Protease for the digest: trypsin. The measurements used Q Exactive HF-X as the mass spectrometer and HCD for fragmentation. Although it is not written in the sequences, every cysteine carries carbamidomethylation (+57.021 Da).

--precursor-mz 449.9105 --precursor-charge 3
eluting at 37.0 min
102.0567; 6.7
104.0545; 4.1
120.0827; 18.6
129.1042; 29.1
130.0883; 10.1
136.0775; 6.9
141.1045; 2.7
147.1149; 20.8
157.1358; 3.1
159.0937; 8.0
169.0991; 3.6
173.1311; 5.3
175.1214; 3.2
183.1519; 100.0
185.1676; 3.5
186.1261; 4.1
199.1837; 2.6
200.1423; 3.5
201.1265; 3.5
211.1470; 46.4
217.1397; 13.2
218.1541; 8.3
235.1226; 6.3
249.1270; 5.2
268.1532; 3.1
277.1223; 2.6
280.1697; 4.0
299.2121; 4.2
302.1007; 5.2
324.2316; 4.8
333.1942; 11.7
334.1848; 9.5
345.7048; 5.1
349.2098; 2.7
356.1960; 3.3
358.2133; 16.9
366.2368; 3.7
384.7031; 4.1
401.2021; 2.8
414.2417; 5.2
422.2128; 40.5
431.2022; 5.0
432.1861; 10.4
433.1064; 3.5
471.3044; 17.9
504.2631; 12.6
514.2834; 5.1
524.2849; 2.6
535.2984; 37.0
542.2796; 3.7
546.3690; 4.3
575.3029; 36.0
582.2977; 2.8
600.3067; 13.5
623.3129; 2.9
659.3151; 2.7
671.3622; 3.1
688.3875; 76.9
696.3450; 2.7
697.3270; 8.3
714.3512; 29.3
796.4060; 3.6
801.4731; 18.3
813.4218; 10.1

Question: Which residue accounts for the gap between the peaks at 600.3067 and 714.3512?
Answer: That is a gap of 114.0445, so it matches asparagine (N) (residue mass 114.0429).

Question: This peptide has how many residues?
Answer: Number of residues: 13.

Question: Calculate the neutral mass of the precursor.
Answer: Neutral mass: 1346.710 Da; formula: (m/z − 1.00728) × 3.

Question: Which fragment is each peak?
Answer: 102.0567 = Imm-E | 104.0545 = Imm-M | 129.1042 = y1-H2O | 130.0883 = y1-NH3 | 141.1045 = b3-H2O^2 | 147.1149 = y1 | 169.0991 = b2-NH3 | 186.1261 = b2 | 200.1423 = y2-H2O | 201.1265 = y2-NH3 | 218.1541 = y2 | 268.1532 = y5^2 | 299.2121 = b3 | 302.1007 = DGE internal | 358.2133 = y4-CH4SO | 414.2417 = b4 | 422.2128 = y4 | 535.2984 = y5 | 582.2977 = b6-H2O | 600.3067 = b6 | 696.3450 = b7-H2O | 697.3270 = b7-NH3 | 714.3512 = b7 | 813.4218 = b8

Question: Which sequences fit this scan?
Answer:
  KGLDGENVLGM(ox)AK, probability 99%

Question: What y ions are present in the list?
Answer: y1, y2, y4 and y5.

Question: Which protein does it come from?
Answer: Peptide ABC transporter substrate-binding protein (RAK27_15790, A0AAW9JWV7, Carnobacterium maltaromaticum), residues 85 to 97.

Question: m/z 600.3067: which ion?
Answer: m/z 600.3067 is assigned as b6, that is, the first 6 residues (KGLDGE), charge 1+.

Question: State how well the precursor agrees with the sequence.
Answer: The calculated m/z comes out at 449.9027, for an error of +17.2 ppm.